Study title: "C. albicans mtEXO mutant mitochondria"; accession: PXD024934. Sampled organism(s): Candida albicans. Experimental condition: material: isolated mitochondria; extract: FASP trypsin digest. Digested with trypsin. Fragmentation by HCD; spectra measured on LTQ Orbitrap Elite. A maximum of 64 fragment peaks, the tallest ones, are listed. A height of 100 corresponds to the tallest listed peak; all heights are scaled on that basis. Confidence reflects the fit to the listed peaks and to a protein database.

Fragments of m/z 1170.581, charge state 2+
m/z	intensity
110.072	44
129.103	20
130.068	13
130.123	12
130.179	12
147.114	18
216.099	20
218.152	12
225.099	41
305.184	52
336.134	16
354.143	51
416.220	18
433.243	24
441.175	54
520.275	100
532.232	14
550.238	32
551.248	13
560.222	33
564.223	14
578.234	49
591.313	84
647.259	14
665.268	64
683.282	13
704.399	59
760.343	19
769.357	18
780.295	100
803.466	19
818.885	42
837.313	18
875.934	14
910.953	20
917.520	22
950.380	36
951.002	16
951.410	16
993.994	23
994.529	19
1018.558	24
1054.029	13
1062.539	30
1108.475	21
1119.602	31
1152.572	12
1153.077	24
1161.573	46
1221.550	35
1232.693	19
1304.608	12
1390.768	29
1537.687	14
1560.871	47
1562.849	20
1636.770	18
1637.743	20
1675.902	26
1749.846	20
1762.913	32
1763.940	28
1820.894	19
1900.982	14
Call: SEHSHSN(deam)GISALTTNVLASQSAK - 99%
Molecular formula: C96H158N30O38 | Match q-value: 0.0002 | Source protein: Cytochrome b-c1 complex reductase subunit, mitochondrial (COR1, A0A1D8PP59) | Neutral mass: 2339.147 Da | Residues whose order the peaks leave open: S1-E2, S10-A11
Marked peaks:
110.072	44	imm H
129.103	20	y1-H2O
130.068	13	none
130.123	12	none
130.179	12	none
147.114	18	y1
216.099	20	internal TN
218.152	12	y2
225.099	41	internal HS
305.184	52	y3
336.134	16	b3-H2O
354.143	51	b3
416.220	18	y4-NH3
433.243	24	y4
441.175	54	b4
520.275	100	y5
532.232	14	none
550.238	32	a5
551.248	13	none
560.222	33	b5-H2O
564.223	14	none
578.234	49	b5
591.313	84	y6
647.259	14	b6-H2O
665.268	64	b6
683.282	13	none
704.399	59	y7
760.343	19	b15-H2O++
769.357	18	b15++
780.295	100	b7
803.466	19	y8
818.885	42	b16++
837.313	18	b8
875.934	14	none
910.953	20	b18++
917.520	22	y9
950.380	36	none
951.002	16	none
951.410	16	none
993.994	23	none
994.529	19	none
1018.558	24	y10
1054.029	13	y21-NH3++
1062.539	30	y21++
1108.475	21	b11
1119.602	31	y11
1152.572	12	none
1153.077	24	none
1161.573	46	parent-H2O++
1221.550	35	b12
1232.693	19	y12
1304.608	12	b13-H2O
1390.768	29	y14
1537.687	14	b15
1560.871	47	y16
1562.849	20	none
1636.770	18	b16
1637.743	20	none
1675.902	26	y17
1749.846	20	b17
1762.913	32	y18
1763.940	28	none
1820.894	19	b18
1900.982	14	none